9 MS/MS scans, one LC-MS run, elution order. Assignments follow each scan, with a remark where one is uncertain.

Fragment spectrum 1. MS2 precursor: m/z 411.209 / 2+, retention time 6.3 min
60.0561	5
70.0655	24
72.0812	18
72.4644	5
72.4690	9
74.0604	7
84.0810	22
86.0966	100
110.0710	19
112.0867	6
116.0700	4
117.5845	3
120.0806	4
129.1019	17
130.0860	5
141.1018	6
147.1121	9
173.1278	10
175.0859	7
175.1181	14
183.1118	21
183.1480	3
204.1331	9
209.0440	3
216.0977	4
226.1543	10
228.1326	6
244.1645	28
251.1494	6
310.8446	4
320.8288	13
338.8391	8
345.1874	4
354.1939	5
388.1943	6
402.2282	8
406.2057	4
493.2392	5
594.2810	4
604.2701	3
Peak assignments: 86.0966 = immonium L/I; 84.0810 = immonium K-NH3; 129.1019 = y1-H2O; 147.1121 = y1; 204.1331 = y2; 74.0604 = immonium T; 228.1326 = b2; 388.1943 = y3-H2O; 130.0860 = y1-NH3; 493.2392 = y4; 594.2810 = y5; 406.2057 = y3
Plausible peptides:
1. LNTSW(ox)GK [0.75]
Precursor neutral mass: 820.403 Da

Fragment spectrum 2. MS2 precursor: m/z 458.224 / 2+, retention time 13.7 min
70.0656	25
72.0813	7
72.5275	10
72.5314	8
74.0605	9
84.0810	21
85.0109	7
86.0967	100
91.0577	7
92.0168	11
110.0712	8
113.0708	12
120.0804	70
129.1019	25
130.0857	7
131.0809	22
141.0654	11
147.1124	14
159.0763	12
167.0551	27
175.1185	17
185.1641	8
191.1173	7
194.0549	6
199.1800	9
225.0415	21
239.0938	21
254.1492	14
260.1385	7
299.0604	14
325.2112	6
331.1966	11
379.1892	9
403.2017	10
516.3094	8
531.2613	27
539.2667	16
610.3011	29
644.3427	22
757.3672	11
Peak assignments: 120.0804 = immonium F; 610.3011 = y5; 70.0656 = immonium P; 131.0809 = a2; 175.1185 = y1; 539.2667 = y4; 159.0763 = b2; 141.0654 = b2-H2O; 757.3672 = y6; 74.0605 = immonium T; 379.1892 = y6++; 110.0712 = immonium H
Plausible peptides:
1. GTFAH(ox)NPR [0.40]
2. GTFAHNP(ox)R [0.30]
Precursor neutral mass: 914.433 Da

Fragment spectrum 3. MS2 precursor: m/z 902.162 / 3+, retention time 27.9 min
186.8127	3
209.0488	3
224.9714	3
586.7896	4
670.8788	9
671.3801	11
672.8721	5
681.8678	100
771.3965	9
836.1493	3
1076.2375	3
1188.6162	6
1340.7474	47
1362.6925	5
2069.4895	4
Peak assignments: no assignments
Plausible peptides: no reliable match
Precursor neutral mass: 2703.464 Da

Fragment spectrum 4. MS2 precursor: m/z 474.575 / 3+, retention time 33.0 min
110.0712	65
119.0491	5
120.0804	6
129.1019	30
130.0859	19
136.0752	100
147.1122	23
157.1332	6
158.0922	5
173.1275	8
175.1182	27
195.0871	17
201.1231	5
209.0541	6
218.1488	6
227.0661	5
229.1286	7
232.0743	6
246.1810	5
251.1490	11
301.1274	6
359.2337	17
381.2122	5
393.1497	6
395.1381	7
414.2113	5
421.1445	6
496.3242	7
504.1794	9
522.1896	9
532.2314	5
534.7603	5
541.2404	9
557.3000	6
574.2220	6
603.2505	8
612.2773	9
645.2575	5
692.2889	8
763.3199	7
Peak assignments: 136.0752 = immonium Y; 110.0712 = immonium H; 129.1019 = y1-H2O; 147.1122 = y1; 130.0859 = y1-NH3; 195.0871 = internal GH; 251.1490 = internal HL; 504.1794 = b5-H2O; 522.1896 = b5; 603.2505 = b6-H2O; 692.2889 = b7; 173.1275 = internal TV-CO; 496.3242 = y4; 209.0541 = b2-H2O; 393.1497 = a4; 301.1274 = internal YH; 421.1445 = b4; 246.1810 = y2; 414.2113 = internal YHL; 532.2314 = b10++; 201.1231 = internal TV; 227.0661 = b2
Plausible peptides:
1. EN(-nh3)GHTVAAYHLVK [0.75]
Precursor neutral mass: 1420.703 Da

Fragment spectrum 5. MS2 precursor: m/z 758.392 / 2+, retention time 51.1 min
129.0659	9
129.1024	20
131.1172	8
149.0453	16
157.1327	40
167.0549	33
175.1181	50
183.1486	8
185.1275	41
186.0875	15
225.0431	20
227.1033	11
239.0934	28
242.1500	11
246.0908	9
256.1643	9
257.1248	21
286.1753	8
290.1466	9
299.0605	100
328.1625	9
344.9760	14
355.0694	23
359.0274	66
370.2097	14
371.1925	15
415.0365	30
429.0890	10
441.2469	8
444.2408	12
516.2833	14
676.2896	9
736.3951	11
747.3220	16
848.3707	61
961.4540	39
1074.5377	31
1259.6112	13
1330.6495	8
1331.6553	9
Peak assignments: 848.3707 = y7; 175.1181 = y1; 185.1275 = b2; 157.1327 = a2; 961.4540 = y8; 1074.5377 = y9; 257.1248 = internal AGQ; 747.3220 = y6; 370.2097 = internal LAGQ; 1259.6112 = y11; 242.1500 = internal LAG; 256.1643 = b3; 290.1466 = y2; 1331.6553 = y12 isotope; 676.2896 = y5; 441.2469 = b5; 286.1753 = internal LTA; 1330.6495 = y12
Plausible peptides:
1. ALAGQLLTAQEEDR isolated at M+1 [0.99]
Cleavages seen: 9 of 13 | Precursor neutral mass: 1514.769 Da (M+1 peak)

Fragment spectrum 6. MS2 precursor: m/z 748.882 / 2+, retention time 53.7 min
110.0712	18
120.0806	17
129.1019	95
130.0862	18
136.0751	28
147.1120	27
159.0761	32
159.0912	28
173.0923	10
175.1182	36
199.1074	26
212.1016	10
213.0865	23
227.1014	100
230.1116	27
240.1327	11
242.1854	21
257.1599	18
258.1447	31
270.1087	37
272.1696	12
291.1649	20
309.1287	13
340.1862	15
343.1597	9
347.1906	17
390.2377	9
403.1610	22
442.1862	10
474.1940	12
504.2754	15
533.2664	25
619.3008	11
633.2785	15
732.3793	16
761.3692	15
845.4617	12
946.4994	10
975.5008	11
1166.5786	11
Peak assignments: 129.1019 = y1-H2O; 159.0761 = b2; 136.0751 = immonium Y; 147.1120 = y1; 230.1116 = b3; 291.1649 = y3; 130.0862 = y1-NH3; 732.3793 = y7; 504.2754 = y5; 845.4617 = y8; 619.3008 = y6; 946.4994 = y9; 212.1016 = b3-H2O; 390.2377 = y4; 343.1597 = internal IN(deam)N
Plausible peptides:
1. TGATGYTIIN(deam)NVSGK [0.95]
2. TGATGYTIINN(deam)VSGK [0.05]
Cleavages seen: 10 of 14 | Precursor neutral mass: 1495.749 Da

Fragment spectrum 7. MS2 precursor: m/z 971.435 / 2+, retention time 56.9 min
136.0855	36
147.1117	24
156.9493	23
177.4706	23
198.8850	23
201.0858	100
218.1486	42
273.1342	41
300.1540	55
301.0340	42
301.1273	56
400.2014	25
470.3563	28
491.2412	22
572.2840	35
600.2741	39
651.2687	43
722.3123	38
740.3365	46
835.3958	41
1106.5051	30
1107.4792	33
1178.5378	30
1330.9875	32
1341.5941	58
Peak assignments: 201.0858 = b2; 1341.5941 = y12; 301.1273 = internal YH; 300.1540 = b3; 651.2687 = y6; 218.1486 = y2; 273.1342 = internal YH-CO; 835.3958 = y8; 600.2741 = b5; 722.3123 = y7; 1178.5378 = y11; 147.1117 = y1; 491.2412 = y5
Plausible peptides:
1. AEVYHYDDLLAC(cam)GSEAK isolated at M+1 [0.99]
Cleavages seen: 10 of 16 | Precursor neutral mass: 1940.855 Da (M+1 peak)

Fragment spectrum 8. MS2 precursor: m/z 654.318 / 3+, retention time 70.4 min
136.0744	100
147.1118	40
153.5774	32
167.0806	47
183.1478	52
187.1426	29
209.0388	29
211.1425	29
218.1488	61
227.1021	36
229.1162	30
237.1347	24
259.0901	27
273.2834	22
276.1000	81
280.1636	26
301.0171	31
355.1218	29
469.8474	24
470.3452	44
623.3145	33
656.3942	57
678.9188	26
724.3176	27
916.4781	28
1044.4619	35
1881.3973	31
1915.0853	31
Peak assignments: 136.0744 = immonium Y; 218.1488 = y2; 656.3942 = y6; 147.1118 = y1; 1044.4619 = b9; 623.3145 = b6; 916.4781 = y8; 237.1347 = b2
Plausible peptides:
1. HVEGLSYEEMEPILDAK isolated at M+1 [0.90]
Cleavages seen: 6 of 16 | Precursor neutral mass: 1959.932 Da (M+1 peak)

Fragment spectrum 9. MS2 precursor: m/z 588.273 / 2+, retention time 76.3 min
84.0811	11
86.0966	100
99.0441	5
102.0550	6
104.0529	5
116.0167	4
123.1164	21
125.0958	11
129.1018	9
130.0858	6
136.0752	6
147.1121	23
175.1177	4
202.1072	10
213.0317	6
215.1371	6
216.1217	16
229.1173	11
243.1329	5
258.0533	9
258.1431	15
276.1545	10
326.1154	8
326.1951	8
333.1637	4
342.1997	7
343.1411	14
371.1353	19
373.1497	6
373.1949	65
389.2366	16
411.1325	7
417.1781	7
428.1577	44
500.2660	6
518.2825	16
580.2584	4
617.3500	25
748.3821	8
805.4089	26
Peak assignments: 86.0966 = immonium L/I; 428.1577 = b4; 805.4089 = y7; 617.3500 = y5; 147.1121 = y1; 371.1353 = b3; 518.2825 = y4; 389.2366 = y3; 258.1431 = y2-H2O; 343.1411 = a3; 229.1173 = internal VE; 84.0811 = immonium K-NH3; 276.1545 = y2; 258.0533 = b2; 129.1018 = y1-H2O; 748.3821 = y6; 411.1325 = b4-NH3; 342.1997 = internal VEL; 417.1781 = internal GMVE; 500.2660 = y4-H2O; 130.0858 = y1-NH3; 102.0550 = immonium E; 215.1371 = internal EL-CO; 243.1329 = internal EL; 104.0529 = immonium M
Plausible peptides:
1. C(cam)N(-nh3)LGMVELEK [0.75]
Precursor neutral mass: 1174.531 Da

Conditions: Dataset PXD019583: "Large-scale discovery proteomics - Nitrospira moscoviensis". The sample analysed here came from Nitrospira moscoviensis. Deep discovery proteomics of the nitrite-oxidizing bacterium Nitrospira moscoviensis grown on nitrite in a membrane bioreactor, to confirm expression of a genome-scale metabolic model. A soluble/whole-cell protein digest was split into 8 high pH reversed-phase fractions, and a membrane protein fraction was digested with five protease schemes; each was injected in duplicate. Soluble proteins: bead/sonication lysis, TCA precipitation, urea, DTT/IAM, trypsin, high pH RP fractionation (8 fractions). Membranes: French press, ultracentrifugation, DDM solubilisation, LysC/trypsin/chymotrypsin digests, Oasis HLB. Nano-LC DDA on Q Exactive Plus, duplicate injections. Experimental condition: run type: fraction series; strain: M-1; genome: NZ_CP011801.1; material: cells; medium: NOB mineral salts medium with nitrite; setting: membrane bioreactor, steady state; extract: soluble protein fraction, high pH reversed-phase fractionated; fraction: high pH fraction 3. Digestion protease: trypsin.